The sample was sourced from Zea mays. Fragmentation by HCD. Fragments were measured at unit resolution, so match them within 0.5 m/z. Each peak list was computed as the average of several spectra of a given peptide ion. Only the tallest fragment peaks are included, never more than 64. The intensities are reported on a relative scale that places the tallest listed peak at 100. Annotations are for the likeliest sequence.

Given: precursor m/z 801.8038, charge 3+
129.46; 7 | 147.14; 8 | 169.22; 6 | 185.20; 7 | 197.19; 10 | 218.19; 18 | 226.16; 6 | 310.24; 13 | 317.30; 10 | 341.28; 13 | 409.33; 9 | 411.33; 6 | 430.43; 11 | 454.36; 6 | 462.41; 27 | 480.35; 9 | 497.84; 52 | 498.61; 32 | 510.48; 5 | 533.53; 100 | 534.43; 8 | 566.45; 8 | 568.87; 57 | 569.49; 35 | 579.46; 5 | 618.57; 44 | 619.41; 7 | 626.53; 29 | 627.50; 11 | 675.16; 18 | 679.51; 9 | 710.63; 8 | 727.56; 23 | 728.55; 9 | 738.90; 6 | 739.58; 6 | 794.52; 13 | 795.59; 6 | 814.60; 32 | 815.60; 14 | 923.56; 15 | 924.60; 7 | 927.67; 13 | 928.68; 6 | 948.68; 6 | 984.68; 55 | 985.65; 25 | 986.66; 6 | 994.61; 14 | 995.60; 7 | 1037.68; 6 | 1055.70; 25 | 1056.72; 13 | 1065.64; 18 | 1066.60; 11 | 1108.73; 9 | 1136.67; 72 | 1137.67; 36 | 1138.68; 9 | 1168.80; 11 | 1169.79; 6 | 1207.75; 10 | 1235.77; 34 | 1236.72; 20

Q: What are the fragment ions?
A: y1 (147.14), y2 (218.19), y3 (317.30), y4 (430.43), y6 (626.53), y7 (727.56), y8 (814.60), y9 (927.67), y10 (984.68), y11 (1055.70), y12 (1168.80), b3 (341.28), b5 (566.45), b6 (679.51), b7 (794.52), b8 (923.56), b8^2 (462.41), b9 (994.61), b9^2 (497.84), b10 (1065.64), b10^2 (533.53), b11 (1136.67), b11^2 (568.87), b12 (1235.77), b12^2 (618.57), b13^2 (675.16), b14^2 (710.63), b15^2 (738.90), y6 M+1 (627.50), y7 M+1 (728.55), y8 M+1 (815.60), b8 M+1 (924.60), y9 M+1 (928.68), y10 M+1 (985.65), b9 M+1 (995.60), y11 M+1 (1056.72), b10 M+1 (1066.60), b11 M+1 (1137.67), y12 M+1 (1169.79), b12 M+1 (1236.72)

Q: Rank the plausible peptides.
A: RLAPQLDEAAAVLAGLSTPVLVAK, 0.99

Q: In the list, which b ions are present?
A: b3, b5, b6, b7, b8, b9, b10, b11, b12, b13, b14 and b15.

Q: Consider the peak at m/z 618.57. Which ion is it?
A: The peak at m/z 618.57 is assigned to b12^2, which represents the first 12 residues (RLAPQLDEAAAV), charge 2+.

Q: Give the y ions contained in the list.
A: y1, y2, y3, y4, y6, y7, y8, y9, y10, y11 and y12.